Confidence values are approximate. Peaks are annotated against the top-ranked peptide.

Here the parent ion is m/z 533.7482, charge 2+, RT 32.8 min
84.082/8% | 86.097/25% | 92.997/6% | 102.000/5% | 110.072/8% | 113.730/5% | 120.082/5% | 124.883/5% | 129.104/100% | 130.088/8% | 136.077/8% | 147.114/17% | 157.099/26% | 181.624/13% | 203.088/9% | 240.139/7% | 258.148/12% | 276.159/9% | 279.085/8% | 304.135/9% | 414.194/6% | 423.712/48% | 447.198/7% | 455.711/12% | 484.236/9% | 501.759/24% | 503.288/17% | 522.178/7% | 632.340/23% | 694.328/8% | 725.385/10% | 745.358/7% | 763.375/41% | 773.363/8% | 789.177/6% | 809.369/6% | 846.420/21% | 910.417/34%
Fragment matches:
a2	129.104
y7-CH4SO^2	423.712
y6	763.375
y7	910.417
b2	157.099
immonium L/I	86.097
precursor-CH4SO^2	501.759
y1	147.114
y4	503.288
y7^2	455.711
y2-H2O	258.148
y2	276.159
b3	304.135
y1-NH3	130.088
immonium K-NH3	84.082
internal-M[Oxidation]M	279.085
y7-NH3^2	447.198
y6-H2O	745.358
b3-CH4SO	240.139
internal-M[Oxidation]MEN	522.178
Putative IDs: {"GVM[Oxidation]MENIEK": "very high, 98%"}
Modifications: oxidation on M3
Monoisotopic mass: 1065.4835 Da
Share of listed intensity explained: 72%
Backbone bonds with an ion: 5 of 8
Measured neutral mass: 1065.482 Da
Order taken from the database: G1-V2, M4-E5, N6-I7

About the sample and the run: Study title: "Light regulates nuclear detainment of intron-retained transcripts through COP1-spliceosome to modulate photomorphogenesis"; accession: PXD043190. Source species: Arabidopsis thaliana. Experimental condition: genotype: DCS2 overexpression (YFP tag); treatment: immunoprecipitation bait DCS2 (YFP tag). The proteins had been digested by trypsin. The fragmentation method was HCD, and the measurements were made on Orbitrap Fusion.